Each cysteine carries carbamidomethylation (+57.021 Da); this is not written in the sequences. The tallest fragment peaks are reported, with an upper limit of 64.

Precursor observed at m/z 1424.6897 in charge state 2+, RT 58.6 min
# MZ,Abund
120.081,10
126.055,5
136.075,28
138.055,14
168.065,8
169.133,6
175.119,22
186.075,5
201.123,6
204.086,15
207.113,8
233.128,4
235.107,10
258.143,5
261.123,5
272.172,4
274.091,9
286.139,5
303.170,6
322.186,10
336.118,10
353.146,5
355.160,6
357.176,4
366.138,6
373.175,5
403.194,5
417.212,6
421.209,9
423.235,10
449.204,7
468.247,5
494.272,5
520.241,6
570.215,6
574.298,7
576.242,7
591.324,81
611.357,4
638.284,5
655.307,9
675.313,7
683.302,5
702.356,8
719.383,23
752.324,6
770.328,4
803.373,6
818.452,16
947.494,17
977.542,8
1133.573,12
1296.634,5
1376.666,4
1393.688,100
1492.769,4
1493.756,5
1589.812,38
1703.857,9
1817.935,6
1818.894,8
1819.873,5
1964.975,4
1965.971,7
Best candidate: AYYN(deam)GISLFN(deam)NPVPYWEVQPATFR
Confidence: 0.60
Other contenders: AYYN(deam)GISLFNNPVPYWEVQPATFR isolated at M+1 0.25; AYYN(deam)GISLFNN(deam)PVPYWEVQPATFR 0.10
Protein match: Biglycan (BGN, P21810)
Location: 330-353
Precursor neutral mass: 2847.365 Da
Labelled peaks, assuming the first:
| m/z | ion |
|---|---|
| 120.081 | Imm-F |
| 136.075 | Imm-Y |
| 175.119 | y_1+ |
| 201.123 | internal IS |
| 207.113 | a_2+ |
| 233.128 | internal PY-CO |
| 235.107 | b_2+ |
| 258.143 | internal GIS |
| 261.123 | internal PY |
| 286.139 | internal N(deam)GI |
| 322.186 | y_2+ |
| 336.118 | internal YN(deam)G |
| 357.176 | internal EVQ |
| 373.175 | internal N(deam)GIS |
| 417.212 | internal PATF |
| 423.235 | y_3+ |
| 449.204 | internal YN(deam)GI |
| 494.272 | y_4+ |
| 570.215 | b_5+ |
| 574.298 | y_5-NH3+ |
| 576.242 | internal PYWE |
| 591.324 | y_5+ |
| 655.307 | a_6+ |
| 675.313 | internal PYWEV |
| 683.302 | b_6+ |
| 702.356 | y_6-NH3+ |
| 719.383 | y_6+ |
| 752.324 | b_7-H2O+ |
| 770.328 | b_7+ |
| 803.373 | internal PYWEVQ |
| 818.452 | y_7+ |
| 947.494 | y_8+ |
| 1133.573 | y_9+ |
| 1296.634 | y_10+ |
| 1376.666 | y_11-NH3+ |
| 1393.688 | y_11+ |
| 1492.769 | y_12+ |
| 1589.812 | y_13+ |
| 1703.857 | y_14+ |
| 1818.894 | y_15+ |

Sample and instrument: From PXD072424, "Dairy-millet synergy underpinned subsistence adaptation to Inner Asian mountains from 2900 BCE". Origin (species): Homo sapiens. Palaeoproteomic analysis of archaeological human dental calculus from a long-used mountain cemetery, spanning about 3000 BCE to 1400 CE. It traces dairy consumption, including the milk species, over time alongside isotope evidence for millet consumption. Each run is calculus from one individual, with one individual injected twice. Sample details: material: dental calculus; extract: EDTA demineralization, FASP tryptic digest. Enzymatic digestion was performed using trypsin. Run on Q Exactive HF.